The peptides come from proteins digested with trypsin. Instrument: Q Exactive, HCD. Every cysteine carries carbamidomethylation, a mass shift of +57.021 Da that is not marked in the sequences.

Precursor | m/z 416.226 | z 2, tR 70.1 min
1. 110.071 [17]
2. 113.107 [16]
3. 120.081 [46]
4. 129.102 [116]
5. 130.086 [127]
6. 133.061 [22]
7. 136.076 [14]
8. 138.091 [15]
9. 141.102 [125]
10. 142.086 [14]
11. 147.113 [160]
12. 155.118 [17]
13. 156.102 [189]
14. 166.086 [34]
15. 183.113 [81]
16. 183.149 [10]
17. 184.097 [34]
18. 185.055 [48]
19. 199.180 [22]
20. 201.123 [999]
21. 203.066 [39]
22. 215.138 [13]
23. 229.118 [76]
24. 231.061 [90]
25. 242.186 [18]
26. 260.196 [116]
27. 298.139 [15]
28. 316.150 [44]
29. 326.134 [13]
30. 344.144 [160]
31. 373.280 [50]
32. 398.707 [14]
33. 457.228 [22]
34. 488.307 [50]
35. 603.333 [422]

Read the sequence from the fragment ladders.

The precursor, m/z 416.226 with charge state 2+, has neutral mass 830.437 Da.

For the y series, read from the C-terminus and start from water plus a proton (19.018):
y1 147.113: +128.095 = K
y2 260.196: +113.083 = L/I
y3 373.280: +113.084 = L/I
y4 488.307: +115.027 = D
y5 603.333: +115.026 = D
How far from the last y ion to MH+? 228.11 = a gap, perhaps D + L/I, or E + V, or M + P

b ladder from the N-terminus, baseline proton = 1.007:
b2 229.118: +228.111 = a gap, perhaps D + L/I, or E + V, or M + P
b3 344.144: +115.026 = D

Sequence with mass gaps: <gap 228.111>DDLLK. Any L could be I.

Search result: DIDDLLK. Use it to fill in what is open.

228.111: DI, 228.111 by calculation
Peptide mass: 830.439 Da (calculated).

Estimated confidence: good, 90%
Not ruled out: DLDDLIK, speculative, 10%
Ion assignments (top candidate):
y1+	147.113
y2+	260.196
y3+	373.280
y4+	488.307
y5+	603.333
b2+	229.118
b3+	344.144
y1-H2O+	129.102
y1-NH3+	130.086
y2-H2O+	242.186
b3-H2O+	326.134
a2+	201.123
a3+	316.150
int. DD-CO	203.066
int. DD	231.061
int. IDDL	457.228